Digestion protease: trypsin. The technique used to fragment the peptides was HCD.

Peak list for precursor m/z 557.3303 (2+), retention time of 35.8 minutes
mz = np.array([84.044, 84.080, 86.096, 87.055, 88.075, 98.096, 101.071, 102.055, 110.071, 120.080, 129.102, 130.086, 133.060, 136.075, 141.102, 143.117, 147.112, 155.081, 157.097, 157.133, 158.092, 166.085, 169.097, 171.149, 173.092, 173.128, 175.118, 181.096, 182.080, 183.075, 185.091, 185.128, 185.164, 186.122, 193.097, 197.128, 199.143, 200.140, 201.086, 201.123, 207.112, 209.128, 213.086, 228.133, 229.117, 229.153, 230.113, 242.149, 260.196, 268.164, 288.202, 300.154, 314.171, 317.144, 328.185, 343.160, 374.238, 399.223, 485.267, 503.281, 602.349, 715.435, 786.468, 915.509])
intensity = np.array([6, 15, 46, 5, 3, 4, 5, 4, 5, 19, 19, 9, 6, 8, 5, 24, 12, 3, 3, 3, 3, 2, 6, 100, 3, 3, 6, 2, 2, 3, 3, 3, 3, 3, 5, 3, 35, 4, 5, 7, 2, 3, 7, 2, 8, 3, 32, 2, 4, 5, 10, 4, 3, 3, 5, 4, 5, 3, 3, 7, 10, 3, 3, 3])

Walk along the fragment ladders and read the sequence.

The precursor ion (m/z 557.3303, charge 2+) has a neutral mass of 1112.646 Da.

Stepping through the y ions from the C-terminus, beginning from water plus a proton (19.018):
y1 147.112: +128.094 = K
y2 260.196: +113.084 = L/I
y3 374.238: +114.042 = N
y4 503.281: +129.043 = E
y5 602.349: +99.068 = V
y6 715.435: +113.086 = L/I
y7 786.468: +71.033 = A
y8 915.509: +129.041 = E
The whole peptide (MH+) lies 198.14 above the last y ion, matching maybe V + V

b series read N-terminus first; origin at a proton (1.007):
b2 199.143: +198.136 = maybe V + V
b3 328.185: +129.042 = E
b4 399.223: +71.038 = A

Together the steps give <gap 198.136>EALVENLK, with each open stretch written as its mass. L stands for leucine or isoleucine, which have the same mass.

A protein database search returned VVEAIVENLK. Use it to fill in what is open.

198.136 Da is VV, whose residues add up to 198.137.
Whole peptide: calculated 1112.644 Da, measured 1112.646.

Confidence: 99%
Peaks accounted for: 147.112 y1 +K | 260.196 y2 +L | 374.238 y3 +N | 503.281 y4 +E | 602.349 y5 +V | 715.435 y6 +I | 786.468 y7 +A | 915.509 y8 +E | 199.143 b2 +VV | 328.185 b3 +E | 399.223 b4 +A | 129.102 y1-H2O | 130.086 y1-NH3 | 485.267 y4-H2O | 171.149 a2 | 157.133 int(AI-CO) | 173.092 int(EA-CO) | 183.075 int(EA-H2O) | 185.128 int(AI) | 200.140 int(NL-CO) | 201.086 int(EA) | 201.123 int(VE-CO) | 228.133 int(NL) | 229.117 int(VE) | 300.154 int(VEA) | 314.171 int(EAI) | 343.160 int(VEN) | 84.044 immonium E-H2O | 84.080 immonium K-NH3 | 86.096 immonium L/I | 87.055 immonium N | 102.055 immonium E